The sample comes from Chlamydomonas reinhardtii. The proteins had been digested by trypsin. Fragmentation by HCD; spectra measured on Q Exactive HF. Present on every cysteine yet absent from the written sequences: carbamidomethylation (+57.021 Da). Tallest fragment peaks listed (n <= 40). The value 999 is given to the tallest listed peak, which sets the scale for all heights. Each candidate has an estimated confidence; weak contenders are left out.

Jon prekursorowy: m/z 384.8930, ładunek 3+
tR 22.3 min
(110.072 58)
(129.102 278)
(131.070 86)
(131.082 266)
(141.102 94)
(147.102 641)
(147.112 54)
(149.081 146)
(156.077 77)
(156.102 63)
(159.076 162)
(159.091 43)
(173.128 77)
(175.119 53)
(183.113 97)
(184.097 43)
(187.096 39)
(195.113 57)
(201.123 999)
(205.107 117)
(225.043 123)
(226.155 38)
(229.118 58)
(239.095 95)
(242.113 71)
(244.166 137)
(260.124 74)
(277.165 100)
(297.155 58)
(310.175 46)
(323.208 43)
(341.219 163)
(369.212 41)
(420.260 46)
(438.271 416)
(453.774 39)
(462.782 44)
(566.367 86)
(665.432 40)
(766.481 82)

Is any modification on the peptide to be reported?
The answer is no.

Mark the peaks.
| m/z | ion |
|---|---|
| 147.112 | y(1) +K |
| 244.166 | y(2) +P |
| 341.219 | y(3) +P |
| 438.271 | y(4) +P |
| 566.367 | y(5) +K |
| 665.432 | y(6) +V |
| 766.481 | y(7) +T |
| 462.782 | y(9)^2 +SA |
| 229.118 | b(2) +DL |
| 129.102 | y(1)-H2O |
| 226.155 | y(2)-H2O |
| 323.208 | y(3)-H2O |
| 420.260 | y(4)-H2O |
| 453.774 | y(9)-H2O^2 |
| 201.123 | a(2) |
| 131.082 | int. SA-CO |
| 159.076 | int. SA |
| 195.113 | int. PP |
| 242.113 | int. SAT-H2O |
| 260.124 | int. SAT |

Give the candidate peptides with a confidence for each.
DLSATVKPPPK
Confidence: near certain

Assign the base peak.
mz=201.123; ion=a(2); description=the first 2 residues (DL), charge 1+, minus CO

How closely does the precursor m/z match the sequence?
Taking 384.8923 as the calculated m/z, the error equals +1.9 ppm.

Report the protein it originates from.
Dynein beta chain, flagellar outer arm (ODA4, Q39565), residues 71 to 81 (shared; other genes: 1).

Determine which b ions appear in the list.
b2.